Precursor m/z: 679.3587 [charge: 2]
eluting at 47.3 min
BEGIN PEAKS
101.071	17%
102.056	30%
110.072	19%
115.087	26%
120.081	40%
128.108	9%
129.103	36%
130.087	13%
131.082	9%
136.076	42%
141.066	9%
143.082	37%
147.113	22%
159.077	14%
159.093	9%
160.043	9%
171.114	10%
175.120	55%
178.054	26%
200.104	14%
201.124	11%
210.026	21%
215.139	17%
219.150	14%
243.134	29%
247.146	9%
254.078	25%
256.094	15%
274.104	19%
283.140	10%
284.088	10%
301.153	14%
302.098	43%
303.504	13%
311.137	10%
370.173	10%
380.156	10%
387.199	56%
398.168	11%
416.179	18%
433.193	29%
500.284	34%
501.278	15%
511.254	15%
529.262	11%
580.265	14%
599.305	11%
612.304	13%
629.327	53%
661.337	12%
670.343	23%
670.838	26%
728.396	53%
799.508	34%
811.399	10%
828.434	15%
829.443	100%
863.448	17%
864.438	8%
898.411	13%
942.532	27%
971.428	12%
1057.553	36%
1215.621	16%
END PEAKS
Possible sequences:
1. AAGTDLTVELPDR | 99%
Modifications: none; Calculated mass: 1356.6885 Da; Precursor error: +10.6 ppm; Bonds covered: 10 of 12; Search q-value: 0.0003; Protein: Aminopeptidase (KB449_16580, A0ABT6TIN9); Protein positions: 214-226; Neutral mass: 1356.703 Da
Ion assignments:
* 102.056 = Imm-E
* 115.087 = a2
* 131.082 = internal GT-CO
* 141.066 = internal GT-H2O
* 143.082 = b2
* 159.077 = internal GT
* 175.120 = y1
* 200.104 = b3
* 201.124 = internal TV
* 215.139 = internal LT
* 243.134 = internal EL
* 256.094 = internal GTD-H2O
* 274.104 = internal GTD
* 283.140 = b4-H2O
* 301.153 = b4
* 370.173 = y3-NH3
* 387.199 = y3
* 398.168 = b5-H2O
* 416.179 = b5
* 500.284 = y4
* 511.254 = b6-H2O
* 529.262 = b6
* 599.305 = y11-H2O²⁺
* 612.304 = b7-H2O
* 629.327 = y5
* 670.343 = p-H2O²⁺
* 670.838 = p-NH3²⁺
* 728.396 = y6
* 829.443 = y7
* 942.532 = y8
* 1057.553 = y9
* 1215.621 = y11

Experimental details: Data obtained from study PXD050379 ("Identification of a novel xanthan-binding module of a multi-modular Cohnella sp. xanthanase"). The sample was sourced from Cohnella sp. The sample: strain: 56 VKM B-36720; genome: JAZDQE000000000; material: culture supernatant (secretome); extract: in-gel tryptic digest. Digestion: trypsin. Note that the data were acquired on Q Exactive HF with HCD fragmentation.